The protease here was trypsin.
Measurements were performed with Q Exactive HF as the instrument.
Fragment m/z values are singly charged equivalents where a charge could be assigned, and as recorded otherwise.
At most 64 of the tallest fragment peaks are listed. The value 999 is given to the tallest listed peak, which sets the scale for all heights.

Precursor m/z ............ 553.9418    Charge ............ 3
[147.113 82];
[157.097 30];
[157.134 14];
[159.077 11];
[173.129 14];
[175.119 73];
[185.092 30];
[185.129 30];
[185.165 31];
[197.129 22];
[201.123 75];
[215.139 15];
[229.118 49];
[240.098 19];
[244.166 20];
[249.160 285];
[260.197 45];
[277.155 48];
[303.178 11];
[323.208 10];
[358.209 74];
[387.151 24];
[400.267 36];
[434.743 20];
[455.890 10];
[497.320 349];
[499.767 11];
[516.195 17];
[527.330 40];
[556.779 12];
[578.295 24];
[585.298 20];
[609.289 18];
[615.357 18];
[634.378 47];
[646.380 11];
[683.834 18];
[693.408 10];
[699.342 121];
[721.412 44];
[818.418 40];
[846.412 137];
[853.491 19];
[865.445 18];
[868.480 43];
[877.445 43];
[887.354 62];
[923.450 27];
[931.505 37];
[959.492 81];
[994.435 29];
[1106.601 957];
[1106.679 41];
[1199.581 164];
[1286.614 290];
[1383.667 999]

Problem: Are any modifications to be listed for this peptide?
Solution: No, nothing to report.

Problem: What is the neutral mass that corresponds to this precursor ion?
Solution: Using (m/z − 1.00728) × 3, the mass is 1658.804 Da.

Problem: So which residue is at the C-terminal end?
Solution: Arginine, written R.

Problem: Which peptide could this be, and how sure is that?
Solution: YLPSSDEFSHPPKR (99%)

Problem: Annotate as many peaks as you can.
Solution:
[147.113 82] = ?;
[157.097 30] = int PS-CO;
[157.134 14] = ?;
[159.077 11] = ?;
[173.129 14] = ?;
[175.119 73] = y1;
[185.092 30] = int PS;
[185.129 30] = ?;
[185.165 31] = ?;
[197.129 22] = ?;
[201.123 75] = ?;
[215.139 15] = ?;
[229.118 49] = ?;
[240.098 19] = ?;
[244.166 20] = ?;
[249.160 285] = ?;
[260.197 45] = ?;
[277.155 48] = b2;
[303.178 11] = ?;
[323.208 10] = int PPK;
[358.209 74] = ?;
[387.151 24] = int PSSD;
[400.267 36] = y3;
[434.743 20] = y7^2;
[455.890 10] = ?;
[497.320 349] = y4;
[499.767 11] = ?;
[516.195 17] = int PSSDE;
[527.330 40] = ?;
[556.779 12] = y9^2;
[578.295 24] = ?;
[585.298 20] = ?;
[609.289 18] = ?;
[615.357 18] = ?;
[634.378 47] = y5;
[646.380 11] = ?;
[683.834 18] = ?;
[693.408 10] = ?;
[699.342 121] = ?;
[721.412 44] = y6;
[818.418 40] = ?;
[846.412 137] = ?;
[853.491 19] = ?;
[865.445 18] = ?;
[868.480 43] = y7;
[877.445 43] = ?;
[887.354 62] = ?;
[923.450 27] = ?;
[931.505 37] = ?;
[959.492 81] = ?;
[994.435 29] = ?;
[1106.601 957] = ?;
[1106.679 41] = ?;
[1199.581 164] = y10;
[1286.614 290] = y11;
[1383.667 999] = y12

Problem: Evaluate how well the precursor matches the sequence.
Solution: The theoretical m/z is 553.9424, which gives an error of -1.0 ppm.

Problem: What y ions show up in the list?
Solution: y1, y3, y4, y5, y6, y7, y9, y10, y11 and y12.